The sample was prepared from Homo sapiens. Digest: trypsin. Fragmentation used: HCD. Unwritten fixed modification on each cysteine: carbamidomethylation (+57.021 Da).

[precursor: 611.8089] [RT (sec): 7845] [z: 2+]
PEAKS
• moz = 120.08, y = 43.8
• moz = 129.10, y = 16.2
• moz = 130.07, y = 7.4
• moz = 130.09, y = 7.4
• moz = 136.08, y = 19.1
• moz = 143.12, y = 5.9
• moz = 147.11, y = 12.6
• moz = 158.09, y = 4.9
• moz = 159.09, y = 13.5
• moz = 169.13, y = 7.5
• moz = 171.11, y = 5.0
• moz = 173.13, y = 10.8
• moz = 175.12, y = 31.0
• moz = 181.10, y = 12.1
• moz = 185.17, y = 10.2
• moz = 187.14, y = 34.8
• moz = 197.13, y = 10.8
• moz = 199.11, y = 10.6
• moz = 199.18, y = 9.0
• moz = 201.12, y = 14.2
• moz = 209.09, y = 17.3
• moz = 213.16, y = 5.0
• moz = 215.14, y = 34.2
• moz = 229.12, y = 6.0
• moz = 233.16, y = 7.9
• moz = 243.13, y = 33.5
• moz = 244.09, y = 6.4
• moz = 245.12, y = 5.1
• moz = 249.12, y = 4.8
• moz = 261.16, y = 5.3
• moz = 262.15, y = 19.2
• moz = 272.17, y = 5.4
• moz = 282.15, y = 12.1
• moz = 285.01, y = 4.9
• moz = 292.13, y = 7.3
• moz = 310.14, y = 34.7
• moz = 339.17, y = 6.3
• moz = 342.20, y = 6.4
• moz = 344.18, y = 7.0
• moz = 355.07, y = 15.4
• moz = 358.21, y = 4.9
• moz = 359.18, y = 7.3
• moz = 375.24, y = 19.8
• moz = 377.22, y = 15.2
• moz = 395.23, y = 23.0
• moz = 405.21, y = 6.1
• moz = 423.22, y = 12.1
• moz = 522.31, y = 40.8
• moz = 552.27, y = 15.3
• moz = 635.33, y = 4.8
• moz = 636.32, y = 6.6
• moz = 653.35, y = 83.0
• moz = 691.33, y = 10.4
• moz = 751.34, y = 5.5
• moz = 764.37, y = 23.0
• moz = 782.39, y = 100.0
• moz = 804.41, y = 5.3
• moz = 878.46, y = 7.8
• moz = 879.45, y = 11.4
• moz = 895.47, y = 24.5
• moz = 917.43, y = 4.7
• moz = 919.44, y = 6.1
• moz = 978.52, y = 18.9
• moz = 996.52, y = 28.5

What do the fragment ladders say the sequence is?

For the precursor at m/z 611.8089 in charge state 2+, the neutral mass is 1221.603 Da.

y ladder (C-terminus first), start = water + proton (19.018):
y1 175.12: +156.10 = R
y2 262.15: +87.03 = S
y3 375.24: +113.09 = L/I
y4 522.31: +147.07 = F
y5 653.35: +131.04 = M
y6 782.39: +129.04 = E
y7 895.47: +113.08 = L/I
y8 996.52: +101.05 = T
What remains between the final y ion and the whole peptide (MH+)? 226.09 = perhaps E + P (order unknown)

So far the sequence reads <gap 226.09>TLEMFLSR, with masses in place of the unread parts. L stands for leucine or isoleucine, which have the same mass.

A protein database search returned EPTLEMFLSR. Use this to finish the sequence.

The gap of 226.09 is EP, calculated 226.095.
The peptide's calculated mass is 1221.606 Da.

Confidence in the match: almost certain
Fragment annotation: 120.08: imm. F, 158.09: y1-NH3, 173.13: int(LS-CO), 175.12: y1, 187.14: int(TL-CO), 197.13: int(TL-H2O), 199.11: a2, 201.12: int(LS), 209.09: b2-H2O, 215.14: int(TL), 233.16: int(FL-CO), 243.13: int(LE), 245.12: y2-NH3, 261.16: int(FL), 262.15: y2, 310.14: b3-H2O, 344.18: int(TLE), 358.21: y3-NH3, 375.24: y3, 423.22: b4-H2O, 522.31: y4, 552.27: b5-H2O, 636.32: y5-NH3, 653.35: y5, 764.37: y6-H2O, 782.39: y6, 895.47: y7, 978.52: y8-H2O, 996.52: y8